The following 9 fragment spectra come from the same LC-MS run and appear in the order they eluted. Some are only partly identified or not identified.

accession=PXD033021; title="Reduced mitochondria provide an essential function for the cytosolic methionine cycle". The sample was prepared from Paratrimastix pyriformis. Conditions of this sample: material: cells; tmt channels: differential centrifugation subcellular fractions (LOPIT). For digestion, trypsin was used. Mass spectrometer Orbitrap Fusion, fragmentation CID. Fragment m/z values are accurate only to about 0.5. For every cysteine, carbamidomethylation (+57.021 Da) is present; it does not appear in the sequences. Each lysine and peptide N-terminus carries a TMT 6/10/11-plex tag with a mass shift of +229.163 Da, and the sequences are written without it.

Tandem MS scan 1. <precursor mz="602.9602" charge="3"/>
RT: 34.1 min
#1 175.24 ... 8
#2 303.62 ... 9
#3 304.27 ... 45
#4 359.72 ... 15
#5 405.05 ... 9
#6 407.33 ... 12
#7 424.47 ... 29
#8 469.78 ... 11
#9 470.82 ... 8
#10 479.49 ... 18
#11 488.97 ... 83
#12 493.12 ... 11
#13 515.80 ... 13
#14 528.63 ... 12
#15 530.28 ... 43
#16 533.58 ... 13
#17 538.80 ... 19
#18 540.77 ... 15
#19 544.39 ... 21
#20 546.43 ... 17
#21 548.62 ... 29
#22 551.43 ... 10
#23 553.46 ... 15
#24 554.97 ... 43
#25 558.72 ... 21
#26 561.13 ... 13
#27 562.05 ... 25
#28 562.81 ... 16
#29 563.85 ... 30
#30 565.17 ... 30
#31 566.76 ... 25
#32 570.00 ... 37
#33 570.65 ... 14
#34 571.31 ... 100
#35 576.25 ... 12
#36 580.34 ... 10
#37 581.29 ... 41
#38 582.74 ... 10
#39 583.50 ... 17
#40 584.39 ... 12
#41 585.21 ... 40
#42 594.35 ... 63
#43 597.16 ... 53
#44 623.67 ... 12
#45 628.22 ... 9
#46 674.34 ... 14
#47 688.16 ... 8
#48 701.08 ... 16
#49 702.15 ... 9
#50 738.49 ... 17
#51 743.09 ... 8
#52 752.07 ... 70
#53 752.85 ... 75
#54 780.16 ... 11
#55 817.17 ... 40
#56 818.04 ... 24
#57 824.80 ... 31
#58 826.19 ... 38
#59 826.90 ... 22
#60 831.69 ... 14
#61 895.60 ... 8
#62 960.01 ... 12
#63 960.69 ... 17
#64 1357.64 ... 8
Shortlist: {"TGAAATEEEREEER": "98%"}
Chemical formula: C69[13C]4H120N21[15N]O31
Calculated monoisotopic mass: 1805.8594 Da
Backbone bonds with an ion: 10 of 13
Peaks accounted for:
#1 175.24 ... 8 y1
#2 303.62 ... 9 n/a
#3 304.27 ... 45 y2
#4 359.72 ... 15 y5(2+)
#5 405.05 ... 9 n/a
#6 407.33 ... 12 b7-H2O(2+)
#7 424.47 ... 29 y6(2+)
#8 469.78 ... 11 n/a
#9 470.82 ... 8 n/a
#10 479.49 ... 18 n/a
#11 488.97 ... 83 y7(2+)
#12 493.12 ... 11 y13(3+)
#13 515.80 ... 13 n/a
#14 528.63 ... 12 n/a
#15 530.28 ... 43 b4
#16 533.58 ... 13 n/a
#17 538.80 ... 19 n/a
#18 540.77 ... 15 n/a
#19 544.39 ... 21 y8-H2O(2+) or y4-H2O
#20 546.43 ... 17 n/a
#21 548.62 ... 29 n/a
#22 551.43 ... 10 n/a
#23 553.46 ... 15 y8(2+)
#24 554.97 ... 43 n/a
#25 558.72 ... 21 n/a
#26 561.13 ... 13 n/a
#27 562.05 ... 25 y4
#28 562.81 ... 16 n/a
#29 563.85 ... 30 n/a
#30 565.17 ... 30 n/a
#31 566.76 ... 25 n/a
#32 570.00 ... 37 n/a
#33 570.65 ... 14 n/a
#34 571.31 ... 100 n/a
#35 576.25 ... 12 n/a
#36 580.34 ... 10 n/a
#37 581.29 ... 41 n/a
#38 582.74 ... 10 n/a
#39 583.50 ... 17 n/a
#40 584.39 ... 12 n/a
#41 585.21 ... 40 n/a
#42 594.35 ... 63 n/a
#43 597.16 ... 53 precursor-H2O(3+)
#44 623.67 ... 12 b10(2+)
#45 628.22 ... 9 n/a
#46 674.34 ... 14 n/a
#47 688.16 ... 8 b11(2+)
#48 701.08 ... 16 n/a
#49 702.15 ... 9 n/a
#50 738.49 ... 17 n/a
#51 743.09 ... 8 b12-H2O(2+)
#52 752.07 ... 70 n/a
#53 752.85 ... 75 b12(2+)
#54 780.16 ... 11 n/a
#55 817.17 ... 40 b13(2+)
#56 818.04 ... 24 n/a
#57 824.80 ... 31 n/a
#58 826.19 ... 38 n/a
#59 826.90 ... 22 n/a
#60 831.69 ... 14 n/a
#61 895.60 ... 8 n/a
#62 960.01 ... 12 n/a
#63 960.69 ... 17 n/a
#64 1357.64 ... 8 b11-NH3

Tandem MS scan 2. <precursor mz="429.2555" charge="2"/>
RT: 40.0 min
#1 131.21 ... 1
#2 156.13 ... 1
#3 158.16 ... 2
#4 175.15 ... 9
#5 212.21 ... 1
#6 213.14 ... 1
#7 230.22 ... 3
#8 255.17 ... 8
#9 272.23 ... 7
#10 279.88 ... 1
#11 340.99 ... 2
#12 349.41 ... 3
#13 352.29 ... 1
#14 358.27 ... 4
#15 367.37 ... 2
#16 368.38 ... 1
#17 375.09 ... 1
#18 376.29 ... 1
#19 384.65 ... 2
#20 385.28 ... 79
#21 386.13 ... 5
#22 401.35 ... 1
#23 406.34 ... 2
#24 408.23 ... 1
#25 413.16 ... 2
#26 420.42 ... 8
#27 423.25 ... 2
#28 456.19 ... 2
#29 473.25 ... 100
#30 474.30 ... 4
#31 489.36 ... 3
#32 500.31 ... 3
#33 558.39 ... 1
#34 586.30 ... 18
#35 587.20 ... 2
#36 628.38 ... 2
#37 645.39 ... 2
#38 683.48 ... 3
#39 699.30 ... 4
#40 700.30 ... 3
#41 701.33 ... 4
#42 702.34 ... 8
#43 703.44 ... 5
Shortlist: unassigned

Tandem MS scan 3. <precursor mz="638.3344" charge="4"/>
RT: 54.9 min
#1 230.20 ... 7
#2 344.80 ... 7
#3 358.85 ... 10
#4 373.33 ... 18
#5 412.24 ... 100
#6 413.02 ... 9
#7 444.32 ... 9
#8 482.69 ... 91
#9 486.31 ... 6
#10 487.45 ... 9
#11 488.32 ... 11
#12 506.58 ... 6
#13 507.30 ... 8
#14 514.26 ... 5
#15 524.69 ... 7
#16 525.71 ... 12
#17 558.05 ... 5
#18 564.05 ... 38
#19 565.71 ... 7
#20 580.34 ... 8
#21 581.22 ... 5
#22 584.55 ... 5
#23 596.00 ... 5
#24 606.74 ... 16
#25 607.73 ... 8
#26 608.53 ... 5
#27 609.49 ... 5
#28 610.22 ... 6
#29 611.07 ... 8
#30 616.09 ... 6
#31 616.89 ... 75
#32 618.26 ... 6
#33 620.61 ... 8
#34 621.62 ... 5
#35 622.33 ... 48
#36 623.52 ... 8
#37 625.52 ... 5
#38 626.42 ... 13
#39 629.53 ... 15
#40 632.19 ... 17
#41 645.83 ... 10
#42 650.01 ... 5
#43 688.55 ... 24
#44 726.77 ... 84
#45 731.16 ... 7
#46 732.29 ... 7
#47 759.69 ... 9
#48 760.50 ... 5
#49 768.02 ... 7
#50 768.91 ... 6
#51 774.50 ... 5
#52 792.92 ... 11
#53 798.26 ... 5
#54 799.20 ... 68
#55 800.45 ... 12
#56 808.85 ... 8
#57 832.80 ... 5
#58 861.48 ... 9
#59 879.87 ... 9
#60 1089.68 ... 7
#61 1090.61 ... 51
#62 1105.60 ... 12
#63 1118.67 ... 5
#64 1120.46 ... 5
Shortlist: no peptide assigned

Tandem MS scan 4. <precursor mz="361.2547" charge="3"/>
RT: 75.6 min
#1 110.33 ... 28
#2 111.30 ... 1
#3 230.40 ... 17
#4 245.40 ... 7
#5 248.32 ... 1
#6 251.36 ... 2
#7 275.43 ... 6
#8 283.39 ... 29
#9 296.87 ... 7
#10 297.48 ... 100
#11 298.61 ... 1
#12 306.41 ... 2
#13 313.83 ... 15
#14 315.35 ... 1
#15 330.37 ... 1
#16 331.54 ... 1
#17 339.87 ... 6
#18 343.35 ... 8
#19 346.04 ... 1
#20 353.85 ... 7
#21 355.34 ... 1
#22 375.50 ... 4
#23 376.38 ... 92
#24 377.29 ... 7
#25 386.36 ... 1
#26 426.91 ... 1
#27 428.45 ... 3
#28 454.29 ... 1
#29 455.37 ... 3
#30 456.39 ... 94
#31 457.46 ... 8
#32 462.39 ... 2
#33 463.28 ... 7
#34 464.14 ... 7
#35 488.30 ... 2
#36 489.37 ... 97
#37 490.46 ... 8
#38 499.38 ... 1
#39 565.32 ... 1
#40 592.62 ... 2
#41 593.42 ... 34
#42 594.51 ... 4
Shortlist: unknown

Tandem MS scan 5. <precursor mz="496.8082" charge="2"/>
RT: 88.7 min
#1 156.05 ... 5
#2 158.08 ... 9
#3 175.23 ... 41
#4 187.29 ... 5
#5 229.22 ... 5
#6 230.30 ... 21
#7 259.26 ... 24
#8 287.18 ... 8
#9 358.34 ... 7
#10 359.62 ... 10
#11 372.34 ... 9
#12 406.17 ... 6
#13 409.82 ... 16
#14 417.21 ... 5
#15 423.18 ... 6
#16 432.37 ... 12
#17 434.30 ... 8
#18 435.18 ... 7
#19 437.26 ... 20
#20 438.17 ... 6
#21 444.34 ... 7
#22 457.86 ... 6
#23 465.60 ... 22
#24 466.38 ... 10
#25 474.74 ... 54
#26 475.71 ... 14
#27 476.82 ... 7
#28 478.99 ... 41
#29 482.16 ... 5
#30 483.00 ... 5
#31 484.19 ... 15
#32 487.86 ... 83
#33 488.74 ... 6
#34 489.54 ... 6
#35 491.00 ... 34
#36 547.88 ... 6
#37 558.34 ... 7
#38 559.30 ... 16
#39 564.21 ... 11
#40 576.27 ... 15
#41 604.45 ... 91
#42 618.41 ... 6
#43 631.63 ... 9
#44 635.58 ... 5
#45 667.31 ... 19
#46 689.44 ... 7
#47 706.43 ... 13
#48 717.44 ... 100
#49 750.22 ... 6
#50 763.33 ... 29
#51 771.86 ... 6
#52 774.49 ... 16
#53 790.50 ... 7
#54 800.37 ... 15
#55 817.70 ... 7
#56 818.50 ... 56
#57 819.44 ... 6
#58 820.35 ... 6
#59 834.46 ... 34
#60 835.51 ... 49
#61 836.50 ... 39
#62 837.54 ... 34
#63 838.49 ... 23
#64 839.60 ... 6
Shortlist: {"GFGILTR": "90%"}
Chemical formula: C43[13C]4H78N11[15N]O11
Calculated monoisotopic mass: 991.6018 Da
Backbone bonds with an ion: 5 of 6
Peaks accounted for:
#1 156.05 ... 5 n/a
#2 158.08 ... 9 y1-NH3
#3 175.23 ... 41 y1
#4 187.29 ... 5 n/a
#5 229.22 ... 5 n/a
#6 230.30 ... 21 n/a
#7 259.26 ... 24 a1
#8 287.18 ... 8 b1
#9 358.34 ... 7 n/a
#10 359.62 ... 10 n/a
#11 372.34 ... 9 n/a
#12 406.17 ... 6 a2
#13 409.82 ... 16 n/a
#14 417.21 ... 5 n/a
#15 423.18 ... 6 n/a
#16 432.37 ... 12 n/a
#17 434.30 ... 8 b2
#18 435.18 ... 7 n/a
#19 437.26 ... 20 n/a
#20 438.17 ... 6 n/a
#21 444.34 ... 7 n/a
#22 457.86 ... 6 n/a
#23 465.60 ... 22 n/a
#24 466.38 ... 10 n/a
#25 474.74 ... 54 n/a
#26 475.71 ... 14 n/a
#27 476.82 ... 7 n/a
#28 478.99 ... 41 n/a
#29 482.16 ... 5 n/a
#30 483.00 ... 5 n/a
#31 484.19 ... 15 n/a
#32 487.86 ... 83 precursor-H2O(2+)
#33 488.74 ... 6 n/a
#34 489.54 ... 6 n/a
#35 491.00 ... 34 n/a
#36 547.88 ... 6 n/a
#37 558.34 ... 7 n/a
#38 559.30 ... 16 y5
#39 564.21 ... 11 n/a
#40 576.27 ... 15 n/a
#41 604.45 ... 91 b4
#42 618.41 ... 6 n/a
#43 631.63 ... 9 n/a
#44 635.58 ... 5 n/a
#45 667.31 ... 19 n/a
#46 689.44 ... 7 n/a
#47 706.43 ... 13 y6
#48 717.44 ... 100 b5
#49 750.22 ... 6 n/a
#50 763.33 ... 29 n/a
#51 771.86 ... 6 n/a
#52 774.49 ... 16 n/a
#53 790.50 ... 7 a6
#54 800.37 ... 15 b6-H2O
#55 817.70 ... 7 n/a
#56 818.50 ... 56 b6
#57 819.44 ... 6 b6 isotope
#58 820.35 ... 6 n/a
#59 834.46 ... 34 n/a
#60 835.51 ... 49 n/a
#61 836.50 ... 39 n/a
#62 837.54 ... 34 n/a
#63 838.49 ... 23 n/a
#64 839.60 ... 6 n/a

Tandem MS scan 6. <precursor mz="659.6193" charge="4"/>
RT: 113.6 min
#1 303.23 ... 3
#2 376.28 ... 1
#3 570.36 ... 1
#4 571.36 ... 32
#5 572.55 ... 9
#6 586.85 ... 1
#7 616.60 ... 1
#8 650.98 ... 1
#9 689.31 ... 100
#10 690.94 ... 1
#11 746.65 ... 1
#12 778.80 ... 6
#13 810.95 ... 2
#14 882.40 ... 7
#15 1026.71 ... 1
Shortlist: {"LLDPPLHEFLPTEEKDQR": "90%"}
Chemical formula: C114[13C]8H193N27[15N]2O35
Calculated monoisotopic mass: 2634.4423 Da
Backbone bonds with an ion: 2 of 17
Peaks accounted for:
#1 303.23 ... 3 y2
#2 376.28 ... 1 n/a
#3 570.36 ... 1 n/a
#4 571.36 ... 32 b3
#5 572.55 ... 9 b3 isotope
#6 586.85 ... 1 n/a
#7 616.60 ... 1 n/a
#8 650.98 ... 1 n/a
#9 689.31 ... 100 y15(3+)
#10 690.94 ... 1 n/a
#11 746.65 ... 1 n/a
#12 778.80 ... 6 b16(3+)
#13 810.95 ... 2 n/a
#14 882.40 ... 7 n/a
#15 1026.71 ... 1 n/a

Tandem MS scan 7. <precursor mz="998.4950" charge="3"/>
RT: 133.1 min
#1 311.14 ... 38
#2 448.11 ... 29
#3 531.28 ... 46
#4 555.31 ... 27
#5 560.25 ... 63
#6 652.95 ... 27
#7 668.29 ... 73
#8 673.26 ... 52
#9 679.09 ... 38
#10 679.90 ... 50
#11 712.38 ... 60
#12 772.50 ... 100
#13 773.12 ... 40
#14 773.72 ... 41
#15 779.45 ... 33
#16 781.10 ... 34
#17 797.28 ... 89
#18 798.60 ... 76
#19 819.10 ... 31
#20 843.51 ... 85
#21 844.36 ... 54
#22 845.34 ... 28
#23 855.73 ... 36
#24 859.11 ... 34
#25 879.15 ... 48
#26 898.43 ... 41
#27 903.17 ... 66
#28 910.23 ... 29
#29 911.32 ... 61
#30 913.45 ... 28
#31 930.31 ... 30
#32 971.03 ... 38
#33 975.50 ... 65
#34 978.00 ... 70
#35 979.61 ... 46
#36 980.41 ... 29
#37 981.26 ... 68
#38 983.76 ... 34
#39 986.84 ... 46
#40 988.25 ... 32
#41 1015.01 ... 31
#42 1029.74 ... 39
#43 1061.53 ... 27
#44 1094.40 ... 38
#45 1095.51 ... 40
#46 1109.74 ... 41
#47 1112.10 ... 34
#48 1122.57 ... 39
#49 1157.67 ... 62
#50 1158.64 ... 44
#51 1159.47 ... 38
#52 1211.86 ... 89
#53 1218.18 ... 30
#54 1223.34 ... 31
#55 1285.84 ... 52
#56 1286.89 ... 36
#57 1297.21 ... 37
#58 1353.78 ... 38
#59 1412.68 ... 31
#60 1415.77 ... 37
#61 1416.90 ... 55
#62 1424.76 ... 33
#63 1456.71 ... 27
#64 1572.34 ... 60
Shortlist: {"SQDLVAWQQAVDNAEAQLEHQNNR": "99%"}
Chemical formula: C123[13C]4H198N39[15N]O44
Calculated monoisotopic mass: 2992.4590 Da
Backbone bonds with an ion: 9 of 23
Peaks accounted for:
#1 311.14 ... 38 n/a
#2 448.11 ... 29 n/a
#3 531.28 ... 46 y4
#4 555.31 ... 27 y9(2+)
#5 560.25 ... 63 b3
#6 652.95 ... 27 n/a
#7 668.29 ... 73 y5
#8 673.26 ... 52 n/a
#9 679.09 ... 38 n/a
#10 679.90 ... 50 n/a
#11 712.38 ... 60 y12(2+)
#12 772.50 ... 100 b5
#13 773.12 ... 40 n/a
#14 773.72 ... 41 n/a
#15 779.45 ... 33 n/a
#16 781.10 ... 34 n/a
#17 797.28 ... 89 y6
#18 798.60 ... 76 n/a
#19 819.10 ... 31 n/a
#20 843.51 ... 85 b6
#21 844.36 ... 54 b6 isotope
#22 845.34 ... 28 n/a
#23 855.73 ... 36 n/a
#24 859.11 ... 34 n/a
#25 879.15 ... 48 n/a
#26 898.43 ... 41 n/a
#27 903.17 ... 66 n/a
#28 910.23 ... 29 n/a
#29 911.32 ... 61 n/a
#30 913.45 ... 28 n/a
#31 930.31 ... 30 n/a
#32 971.03 ... 38 n/a
#33 975.50 ... 65 n/a
#34 978.00 ... 70 n/a
#35 979.61 ... 46 n/a
#36 980.41 ... 29 n/a
#37 981.26 ... 68 n/a
#38 983.76 ... 34 n/a
#39 986.84 ... 46 n/a
#40 988.25 ... 32 n/a
#41 1015.01 ... 31 n/a
#42 1029.74 ... 39 n/a
#43 1061.53 ... 27 n/a
#44 1094.40 ... 38 n/a
#45 1095.51 ... 40 n/a
#46 1109.74 ... 41 n/a
#47 1112.10 ... 34 n/a
#48 1122.57 ... 39 n/a
#49 1157.67 ... 62 b8
#50 1158.64 ... 44 b8 isotope
#51 1159.47 ... 38 n/a
#52 1211.86 ... 89 n/a
#53 1218.18 ... 30 n/a
#54 1223.34 ... 31 n/a
#55 1285.84 ... 52 n/a
#56 1286.89 ... 36 n/a
#57 1297.21 ... 37 n/a
#58 1353.78 ... 38 n/a
#59 1412.68 ... 31 n/a
#60 1415.77 ... 37 n/a
#61 1416.90 ... 55 n/a
#62 1424.76 ... 33 n/a
#63 1456.71 ... 27 n/a
#64 1572.34 ... 60 n/a

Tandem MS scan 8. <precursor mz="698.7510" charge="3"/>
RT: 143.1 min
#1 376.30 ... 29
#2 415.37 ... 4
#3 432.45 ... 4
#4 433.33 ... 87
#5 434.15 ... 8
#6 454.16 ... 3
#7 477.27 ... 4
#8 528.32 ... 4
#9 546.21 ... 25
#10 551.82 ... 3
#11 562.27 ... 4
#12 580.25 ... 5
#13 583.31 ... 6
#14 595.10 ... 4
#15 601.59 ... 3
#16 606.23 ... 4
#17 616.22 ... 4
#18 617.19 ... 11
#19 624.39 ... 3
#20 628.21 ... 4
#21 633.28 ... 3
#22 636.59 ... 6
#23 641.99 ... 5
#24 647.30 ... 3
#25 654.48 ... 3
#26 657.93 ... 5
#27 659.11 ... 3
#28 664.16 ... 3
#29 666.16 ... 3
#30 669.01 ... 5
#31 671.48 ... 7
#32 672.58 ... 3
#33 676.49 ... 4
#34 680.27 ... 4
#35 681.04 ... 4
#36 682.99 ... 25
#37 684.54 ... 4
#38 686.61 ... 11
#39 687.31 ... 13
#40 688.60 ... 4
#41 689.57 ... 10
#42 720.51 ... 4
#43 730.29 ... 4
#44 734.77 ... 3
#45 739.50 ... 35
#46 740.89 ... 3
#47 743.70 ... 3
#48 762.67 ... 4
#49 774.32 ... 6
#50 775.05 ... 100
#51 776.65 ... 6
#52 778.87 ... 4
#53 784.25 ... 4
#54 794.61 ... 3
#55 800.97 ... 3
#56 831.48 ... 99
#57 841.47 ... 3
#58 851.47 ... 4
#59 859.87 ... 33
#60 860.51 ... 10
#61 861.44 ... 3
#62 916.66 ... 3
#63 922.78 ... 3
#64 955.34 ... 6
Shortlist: {"FVYSTGAPLGAALALGK": "98%"}
Chemical formula: C93[13C]8H162N20[15N]2O25
Calculated monoisotopic mass: 2093.2291 Da
Backbone bonds with an ion: 6 of 16
Peaks accounted for:
#1 376.30 ... 29 y1
#2 415.37 ... 4 n/a
#3 432.45 ... 4 n/a
#4 433.33 ... 87 y2
#5 434.15 ... 8 y2 isotope
#6 454.16 ... 3 n/a
#7 477.27 ... 4 n/a
#8 528.32 ... 4 n/a
#9 546.21 ... 25 y3
#10 551.82 ... 3 n/a
#11 562.27 ... 4 n/a
#12 580.25 ... 5 n/a
#13 583.31 ... 6 n/a
#14 595.10 ... 4 n/a
#15 601.59 ... 3 n/a
#16 606.23 ... 4 n/a
#17 616.22 ... 4 n/a
#18 617.19 ... 11 y4
#19 624.39 ... 3 n/a
#20 628.21 ... 4 n/a
#21 633.28 ... 3 n/a
#22 636.59 ... 6 n/a
#23 641.99 ... 5 n/a
#24 647.30 ... 3 n/a
#25 654.48 ... 3 n/a
#26 657.93 ... 5 n/a
#27 659.11 ... 3 n/a
#28 664.16 ... 3 n/a
#29 666.16 ... 3 n/a
#30 669.01 ... 5 n/a
#31 671.48 ... 7 n/a
#32 672.58 ... 3 n/a
#33 676.49 ... 4 n/a
#34 680.27 ... 4 n/a
#35 681.04 ... 4 n/a
#36 682.99 ... 25 b12(2+)
#37 684.54 ... 4 n/a
#38 686.61 ... 11 n/a
#39 687.31 ... 13 n/a
#40 688.60 ... 4 n/a
#41 689.57 ... 10 n/a
#42 720.51 ... 4 n/a
#43 730.29 ... 4 n/a
#44 734.77 ... 3 n/a
#45 739.50 ... 35 b13(2+)
#46 740.89 ... 3 n/a
#47 743.70 ... 3 n/a
#48 762.67 ... 4 n/a
#49 774.32 ... 6 n/a
#50 775.05 ... 100 b14(2+)
#51 776.65 ... 6 n/a
#52 778.87 ... 4 n/a
#53 784.25 ... 4 n/a
#54 794.61 ... 3 n/a
#55 800.97 ... 3 n/a
#56 831.48 ... 99 b15(2+)
#57 841.47 ... 3 n/a
#58 851.47 ... 4 n/a
#59 859.87 ... 33 b16(2+) or y16(2+)
#60 860.51 ... 10 n/a
#61 861.44 ... 3 n/a
#62 916.66 ... 3 n/a
#63 922.78 ... 3 n/a
#64 955.34 ... 6 b7

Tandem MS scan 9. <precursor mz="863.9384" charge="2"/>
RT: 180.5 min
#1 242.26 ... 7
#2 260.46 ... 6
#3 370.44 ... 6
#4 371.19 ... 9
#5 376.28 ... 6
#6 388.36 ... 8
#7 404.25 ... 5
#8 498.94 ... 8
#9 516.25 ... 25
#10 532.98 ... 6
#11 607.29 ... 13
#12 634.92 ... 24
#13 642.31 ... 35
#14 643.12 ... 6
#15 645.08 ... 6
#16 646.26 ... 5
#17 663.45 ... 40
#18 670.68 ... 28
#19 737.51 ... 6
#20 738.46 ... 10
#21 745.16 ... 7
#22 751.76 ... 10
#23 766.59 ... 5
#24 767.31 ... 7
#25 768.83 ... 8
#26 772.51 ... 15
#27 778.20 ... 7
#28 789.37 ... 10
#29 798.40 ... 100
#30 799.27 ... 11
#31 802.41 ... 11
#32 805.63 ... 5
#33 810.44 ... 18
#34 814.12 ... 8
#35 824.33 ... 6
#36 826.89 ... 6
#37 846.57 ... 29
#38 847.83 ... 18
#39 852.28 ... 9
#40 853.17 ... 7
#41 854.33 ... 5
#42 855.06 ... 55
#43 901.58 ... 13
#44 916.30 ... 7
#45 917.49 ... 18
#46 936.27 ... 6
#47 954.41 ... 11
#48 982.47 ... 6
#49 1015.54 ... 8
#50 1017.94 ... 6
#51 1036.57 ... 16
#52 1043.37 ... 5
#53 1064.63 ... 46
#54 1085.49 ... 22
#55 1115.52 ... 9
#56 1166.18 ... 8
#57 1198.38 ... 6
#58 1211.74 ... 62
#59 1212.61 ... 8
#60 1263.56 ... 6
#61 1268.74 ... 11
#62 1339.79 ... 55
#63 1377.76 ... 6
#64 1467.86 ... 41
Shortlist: no confident match